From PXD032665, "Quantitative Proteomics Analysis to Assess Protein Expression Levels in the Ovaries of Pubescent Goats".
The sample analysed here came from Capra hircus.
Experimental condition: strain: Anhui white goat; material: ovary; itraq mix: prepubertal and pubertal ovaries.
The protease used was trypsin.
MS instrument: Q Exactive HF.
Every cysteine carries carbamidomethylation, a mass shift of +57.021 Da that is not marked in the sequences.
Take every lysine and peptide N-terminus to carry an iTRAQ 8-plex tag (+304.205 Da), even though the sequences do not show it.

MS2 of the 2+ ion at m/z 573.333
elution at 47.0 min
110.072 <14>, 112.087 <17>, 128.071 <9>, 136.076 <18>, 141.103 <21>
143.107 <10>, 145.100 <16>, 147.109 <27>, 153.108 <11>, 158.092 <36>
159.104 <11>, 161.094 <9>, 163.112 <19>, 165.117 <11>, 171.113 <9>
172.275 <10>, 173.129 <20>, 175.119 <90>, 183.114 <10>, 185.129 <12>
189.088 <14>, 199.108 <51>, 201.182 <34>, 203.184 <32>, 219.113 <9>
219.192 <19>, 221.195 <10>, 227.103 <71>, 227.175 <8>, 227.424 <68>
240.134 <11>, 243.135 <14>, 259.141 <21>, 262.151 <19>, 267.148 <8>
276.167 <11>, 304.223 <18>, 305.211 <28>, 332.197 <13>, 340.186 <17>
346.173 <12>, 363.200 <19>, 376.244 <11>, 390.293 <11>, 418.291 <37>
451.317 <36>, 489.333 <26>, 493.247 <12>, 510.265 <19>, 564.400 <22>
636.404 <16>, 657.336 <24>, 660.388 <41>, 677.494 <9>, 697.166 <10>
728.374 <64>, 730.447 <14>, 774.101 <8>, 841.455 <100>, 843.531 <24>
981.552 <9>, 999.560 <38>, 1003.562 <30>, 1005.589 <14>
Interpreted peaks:
175.119: y1
276.167: y2
363.200: y3
510.265: y4
657.336: y5
728.374: y6
418.291: b1
489.333: b2
636.404: b3
158.092: y1-17
259.141: y2-17
346.173: y3-17
493.247: y4-17
112.087: imm R-17
305.211: whole tag
Interpretation: IAFFSTR
Confidence: very strong, 99%
PTMs: only the fixed ones | Elemental formula: C47[13C]7H84N13[15N]O13 | Calculated monoisotopic mass: 1144.6547 Da | Matched intensity: 30% | Precursor neutral mass: 1144.651 Da